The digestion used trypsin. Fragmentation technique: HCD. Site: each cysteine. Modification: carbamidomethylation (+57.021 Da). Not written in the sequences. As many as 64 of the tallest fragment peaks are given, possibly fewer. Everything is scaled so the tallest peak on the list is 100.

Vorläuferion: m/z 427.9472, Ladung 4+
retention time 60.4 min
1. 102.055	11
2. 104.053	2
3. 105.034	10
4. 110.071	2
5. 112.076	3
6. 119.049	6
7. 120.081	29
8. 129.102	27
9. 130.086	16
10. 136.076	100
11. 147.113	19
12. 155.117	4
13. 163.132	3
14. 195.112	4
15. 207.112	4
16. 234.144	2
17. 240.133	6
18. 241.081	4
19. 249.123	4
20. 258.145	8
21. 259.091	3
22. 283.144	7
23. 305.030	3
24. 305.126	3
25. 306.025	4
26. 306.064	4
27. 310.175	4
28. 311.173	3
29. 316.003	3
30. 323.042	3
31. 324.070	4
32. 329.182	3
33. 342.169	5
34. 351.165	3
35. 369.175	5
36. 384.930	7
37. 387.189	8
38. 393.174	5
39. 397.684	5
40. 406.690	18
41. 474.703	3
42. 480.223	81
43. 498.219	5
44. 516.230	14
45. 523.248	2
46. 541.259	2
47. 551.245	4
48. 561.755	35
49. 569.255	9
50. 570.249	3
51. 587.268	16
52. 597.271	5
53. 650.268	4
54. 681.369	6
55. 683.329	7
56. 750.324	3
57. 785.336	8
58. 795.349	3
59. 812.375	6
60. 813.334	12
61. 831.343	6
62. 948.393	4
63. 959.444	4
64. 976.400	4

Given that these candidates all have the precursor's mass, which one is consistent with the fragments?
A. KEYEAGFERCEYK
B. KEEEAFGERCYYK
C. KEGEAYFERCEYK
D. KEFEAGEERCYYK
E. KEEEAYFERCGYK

E, which is KEEEAYFERCGYK.

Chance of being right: 99%
Peak labels:
- 147.11: y1
- 310.18: y2
- 683.33: y5
- 342.17: y5 2+
- 812.38: y6
- 406.69: y6 2+
- 959.44: y7
- 480.22: y7 2+
- 561.76: y8 2+
- 597.27: y9 2+
- 258.15: b2
- 387.19: b3
- 516.23: b4
- 587.27: b5
- 750.32: b6
- 129.10: y1-H2O
- 130.09: y1-NH3
- 795.35: y6-NH3
- 397.68: y6-H2O 2+
- 240.13: b2-H2O
- 369.18: b3-H2O
- 498.22: b4-H2O
- 569.26: b5-H2O
- 241.08: int EE-H2O
- 259.09: int EE
- 102.06: immonium E
- 120.08: immonium F
- 136.08: immonium Y